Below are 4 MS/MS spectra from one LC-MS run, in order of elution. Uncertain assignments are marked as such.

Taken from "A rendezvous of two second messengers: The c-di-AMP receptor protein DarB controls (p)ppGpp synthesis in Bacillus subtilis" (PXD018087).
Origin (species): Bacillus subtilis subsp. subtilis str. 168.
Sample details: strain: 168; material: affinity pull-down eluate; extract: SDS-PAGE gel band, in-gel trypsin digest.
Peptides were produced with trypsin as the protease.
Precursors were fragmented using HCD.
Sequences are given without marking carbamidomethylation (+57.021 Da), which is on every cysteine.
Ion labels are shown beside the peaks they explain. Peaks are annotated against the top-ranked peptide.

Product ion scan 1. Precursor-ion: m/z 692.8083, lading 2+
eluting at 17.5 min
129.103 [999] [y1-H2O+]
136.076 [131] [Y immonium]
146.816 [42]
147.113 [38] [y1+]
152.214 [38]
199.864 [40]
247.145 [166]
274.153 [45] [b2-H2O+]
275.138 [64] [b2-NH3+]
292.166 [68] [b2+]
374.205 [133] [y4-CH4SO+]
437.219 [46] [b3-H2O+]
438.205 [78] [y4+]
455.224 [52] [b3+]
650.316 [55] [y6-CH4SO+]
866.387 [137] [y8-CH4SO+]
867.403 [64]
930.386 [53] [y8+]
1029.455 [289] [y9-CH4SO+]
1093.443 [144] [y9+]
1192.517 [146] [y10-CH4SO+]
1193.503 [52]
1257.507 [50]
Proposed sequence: KYYSEFESGM(+15.99)K
Probability: 0.90
Other contenders: none found
Chemical formula: C62H89N13O21S; Theoretical neutral mass: 1383.6017 Da

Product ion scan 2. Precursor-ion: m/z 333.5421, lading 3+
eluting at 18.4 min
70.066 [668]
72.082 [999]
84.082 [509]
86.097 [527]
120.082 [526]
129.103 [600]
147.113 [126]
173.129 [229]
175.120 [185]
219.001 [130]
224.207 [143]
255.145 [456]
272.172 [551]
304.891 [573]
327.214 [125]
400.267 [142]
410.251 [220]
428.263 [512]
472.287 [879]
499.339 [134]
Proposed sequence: not identified

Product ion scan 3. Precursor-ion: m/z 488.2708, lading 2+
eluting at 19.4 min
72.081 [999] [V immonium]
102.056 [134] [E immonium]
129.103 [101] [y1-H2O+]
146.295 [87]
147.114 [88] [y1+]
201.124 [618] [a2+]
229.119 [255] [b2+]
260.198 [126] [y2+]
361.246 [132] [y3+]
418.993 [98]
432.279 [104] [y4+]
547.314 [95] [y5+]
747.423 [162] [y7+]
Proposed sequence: VETVDATLK
Probability: 0.99
Other contenders: none found
Chemical formula: C42H74N10O16; Theoretical neutral mass: 974.5284 Da

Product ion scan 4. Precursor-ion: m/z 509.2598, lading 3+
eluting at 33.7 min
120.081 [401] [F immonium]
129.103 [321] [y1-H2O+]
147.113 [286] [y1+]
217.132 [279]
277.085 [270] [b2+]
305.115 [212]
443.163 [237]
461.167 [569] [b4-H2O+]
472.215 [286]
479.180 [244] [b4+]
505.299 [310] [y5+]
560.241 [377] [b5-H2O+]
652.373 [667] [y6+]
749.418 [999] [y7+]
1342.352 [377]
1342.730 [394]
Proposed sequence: M(+15.99)ETTVQAPFSGTIK
Probability: 0.90
Other contenders: none found
Chemical formula: C66H108N16O23S; Theoretical neutral mass: 1524.7494 Da